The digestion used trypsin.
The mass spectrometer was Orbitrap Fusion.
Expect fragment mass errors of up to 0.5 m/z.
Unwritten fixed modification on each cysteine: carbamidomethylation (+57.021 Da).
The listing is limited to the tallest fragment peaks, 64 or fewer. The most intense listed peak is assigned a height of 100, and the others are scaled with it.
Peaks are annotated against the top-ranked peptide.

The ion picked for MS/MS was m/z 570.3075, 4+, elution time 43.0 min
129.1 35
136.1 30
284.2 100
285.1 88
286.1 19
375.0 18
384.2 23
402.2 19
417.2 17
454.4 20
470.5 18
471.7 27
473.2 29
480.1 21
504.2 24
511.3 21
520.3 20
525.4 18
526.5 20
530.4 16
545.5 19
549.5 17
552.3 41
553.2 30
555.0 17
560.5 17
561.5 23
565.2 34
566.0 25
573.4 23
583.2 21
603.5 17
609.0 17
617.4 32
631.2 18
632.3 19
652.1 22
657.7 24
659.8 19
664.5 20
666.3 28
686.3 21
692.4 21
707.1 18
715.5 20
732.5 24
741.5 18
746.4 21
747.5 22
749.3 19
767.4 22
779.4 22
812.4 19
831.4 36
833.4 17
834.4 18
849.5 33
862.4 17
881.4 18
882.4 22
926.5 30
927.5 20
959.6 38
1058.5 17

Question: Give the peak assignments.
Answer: 417.2 [y4]; 504.2 [y5 +S]; 617.4 [y6 +I]; 732.5 [y7 +D]; 959.6 [y9 +QV]; 565.2 [y11^2 +AV]; 609.0 [y12^2 +S]; 666.3 [y13^2 +N]; 573.4 [b5]; 686.3 [b6 +L]; 849.5 [b7 +Y]; 129.1 [y1-18]; 831.4 [y8 or b15^2]; 136.1 [imm. Y]

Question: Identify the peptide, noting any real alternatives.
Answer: SELKDLYVNSAVQVDISGGRK
Probability correct: 0.99

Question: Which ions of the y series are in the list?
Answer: y4, y5, y6, y7, y9, y11, y12 and y13.